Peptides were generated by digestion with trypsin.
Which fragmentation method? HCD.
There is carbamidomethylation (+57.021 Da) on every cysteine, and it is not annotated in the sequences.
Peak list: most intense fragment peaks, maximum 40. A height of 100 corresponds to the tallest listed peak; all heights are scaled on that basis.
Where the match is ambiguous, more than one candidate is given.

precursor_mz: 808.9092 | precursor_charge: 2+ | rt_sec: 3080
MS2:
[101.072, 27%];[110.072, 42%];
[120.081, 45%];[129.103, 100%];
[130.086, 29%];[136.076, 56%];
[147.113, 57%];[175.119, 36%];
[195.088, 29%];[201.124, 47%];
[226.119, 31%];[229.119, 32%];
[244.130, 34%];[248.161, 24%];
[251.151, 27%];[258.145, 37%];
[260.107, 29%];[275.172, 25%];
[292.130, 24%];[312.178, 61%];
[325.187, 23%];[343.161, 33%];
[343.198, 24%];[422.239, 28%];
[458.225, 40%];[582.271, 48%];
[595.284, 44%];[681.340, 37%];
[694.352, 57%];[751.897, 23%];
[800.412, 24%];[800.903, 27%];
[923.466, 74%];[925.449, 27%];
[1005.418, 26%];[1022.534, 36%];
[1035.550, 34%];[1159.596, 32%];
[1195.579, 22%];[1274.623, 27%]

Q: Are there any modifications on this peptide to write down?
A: No modification to report.

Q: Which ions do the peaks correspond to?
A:
| m/z | ion |
|---|---|
| 147.11 | y1 +K |
| 275.17 | y2 +Q |
| 422.24 | y3 +F |
| 582.27 | y4 +C |
| 681.34 | y5 +V |
| 923.47 | y7 +IE |
| 1022.53 | y8 +V |
| 1159.60 | y9 +H |
| 1274.62 | y10 +D |
| 244.13 | b2 +DK |
| 343.20 | b3 +V |
| 458.23 | b4 +D |
| 595.28 | b5 +H |
| 694.35 | b6 +V |
| 1035.55 | b9 +IEV |
| 1195.58 | b10 +C |
| 129.10 | y1-H2O |
| 130.09 | y1-NH3 |
| 258.15 | y2-NH3 |
| 226.12 | b2-H2O |
| 325.19 | b3-H2O |
| 201.12 | internal EV-CO |
| 229.12 | internal EV |
| 260.11 | internal VC |
| 101.07 | Q immonium |
| 110.07 | H immonium |
| 120.08 | F immonium |

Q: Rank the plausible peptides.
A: {"DKVDHVIEVCFQK": "firm"}

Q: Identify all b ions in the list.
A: b2, b3, b4, b5, b6, b9 and b10.

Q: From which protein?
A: Cullin-4A (CUL4A, Q13619), residues 370 to 382.

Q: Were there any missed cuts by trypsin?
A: 1, after K2.

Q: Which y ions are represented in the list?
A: y1, y2, y3, y4, y5, y7, y8, y9 and y10.